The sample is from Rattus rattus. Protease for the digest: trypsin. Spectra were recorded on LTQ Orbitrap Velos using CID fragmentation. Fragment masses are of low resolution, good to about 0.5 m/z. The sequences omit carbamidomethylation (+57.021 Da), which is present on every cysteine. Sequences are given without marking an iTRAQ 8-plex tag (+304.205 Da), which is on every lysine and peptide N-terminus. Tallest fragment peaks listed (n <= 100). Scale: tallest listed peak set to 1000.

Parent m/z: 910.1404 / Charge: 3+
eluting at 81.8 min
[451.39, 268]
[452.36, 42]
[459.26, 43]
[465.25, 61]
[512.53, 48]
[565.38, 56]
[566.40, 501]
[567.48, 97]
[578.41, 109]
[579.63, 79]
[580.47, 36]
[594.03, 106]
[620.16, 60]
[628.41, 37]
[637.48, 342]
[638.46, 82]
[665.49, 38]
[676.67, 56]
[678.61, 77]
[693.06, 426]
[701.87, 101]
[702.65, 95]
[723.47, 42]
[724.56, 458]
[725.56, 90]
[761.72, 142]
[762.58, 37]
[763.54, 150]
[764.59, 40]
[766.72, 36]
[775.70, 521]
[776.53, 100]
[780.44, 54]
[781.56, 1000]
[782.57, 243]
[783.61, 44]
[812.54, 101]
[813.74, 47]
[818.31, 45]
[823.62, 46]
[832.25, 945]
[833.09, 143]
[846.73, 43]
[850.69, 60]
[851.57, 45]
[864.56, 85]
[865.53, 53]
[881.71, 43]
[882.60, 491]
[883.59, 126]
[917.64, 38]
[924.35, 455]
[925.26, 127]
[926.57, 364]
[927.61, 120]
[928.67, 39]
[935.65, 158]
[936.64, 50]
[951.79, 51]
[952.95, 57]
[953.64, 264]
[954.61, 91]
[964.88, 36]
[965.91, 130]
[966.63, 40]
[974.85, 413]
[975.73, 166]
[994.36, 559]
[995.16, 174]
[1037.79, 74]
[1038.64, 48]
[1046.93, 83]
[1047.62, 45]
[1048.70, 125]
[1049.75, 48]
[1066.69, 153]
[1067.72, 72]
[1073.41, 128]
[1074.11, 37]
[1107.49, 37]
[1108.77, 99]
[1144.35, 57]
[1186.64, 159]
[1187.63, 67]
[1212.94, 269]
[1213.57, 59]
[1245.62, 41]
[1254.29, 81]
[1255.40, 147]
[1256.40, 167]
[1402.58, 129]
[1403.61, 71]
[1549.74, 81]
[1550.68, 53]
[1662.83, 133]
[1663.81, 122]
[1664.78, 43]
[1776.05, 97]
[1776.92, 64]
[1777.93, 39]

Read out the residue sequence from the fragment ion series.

At charge 3+, a precursor m/z of 910.1404 gives a neutral mass of 2727.399 Da.

Take water plus a proton (19.018) as the start and read the y series from the C-terminus:
y1 451.39: +432.37 = K(+304.21)
y2 566.40: +115.01 = D
y3 637.48: +71.08 = A
y4 724.56: +87.08 = S
y5 781.56: +57.00 = G
y6 882.60: +101.04 = T
y7 953.64: +71.04 = A
y8 1066.69: +113.05 = L/I
Between the last y ion and the whole peptide (MH+): 1661.72 = a stretch that the mass alone does not identify

b series read N-terminus first; origin at a proton (1.007):
b1 465.25: +464.24 = C(+57.02) with the terminal +304.21
b2 578.41: +113.16 = L/I
b3 665.49: +87.08 = S
b4 812.54: +147.05 = F
b5 926.57: +114.03 = N
b7 1186.64: +260.07 = tentatively E + M, or F + L/I, or L/I + M(+15.99), or P + Y, order unknown
b(n) 1549.74: +363.10 = a stretch that the mass alone does not identify
b(n) 1662.83: +113.09 = L/I
b(n) 1776.05: +113.22 = L/I

These singly charged ions give only part of the sequence: CLSFN<gap 260.07><gap 363.10>LLATGSADK. Leu and Ile weigh the same, so both are written L.

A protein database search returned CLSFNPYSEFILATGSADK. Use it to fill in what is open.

The gap of 260.07 is PY, calculated 260.116.
The gap of 363.10 is SEF, calculated 363.143.
Peptide mass: 2727.404 Da (calculated).

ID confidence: firm, 99%
Identified fragments:
451.39  y1
566.40  y2
637.48  y3
724.56  y4
781.56  y5
882.60  y6
953.64  y7
1066.69  y8
465.25  b1
578.41  b2
665.49  b3
812.54  b4
926.57  b5
1186.64  b7
594.03  b7 2+
701.87  b9 2+
1549.74  b10
775.70  b10 2+
1662.83  b11
832.25  b11 2+
1776.05  b12
924.35  b13 2+
974.85  b14 2+
1046.93  b16 2+
864.56  y6-H2O
935.65  y7-H2O
1048.70  y8-H2O
693.06  b9-H2O 2+
994.36  b15-H2O 2+
1073.41  b17-H2O 2+
452.36  y1 M+1
567.48  y2 M+1
638.46  y3 M+1
725.56  y4 M+1
782.57  y5 M+1
883.59  y6 M+1
927.61  b5 M+1
954.61  y7 M+1
1067.72  y8 M+1
1187.63  b7 M+1
1550.68  b10 M+1
1663.81  b11 M+1
1776.92  b12 M+1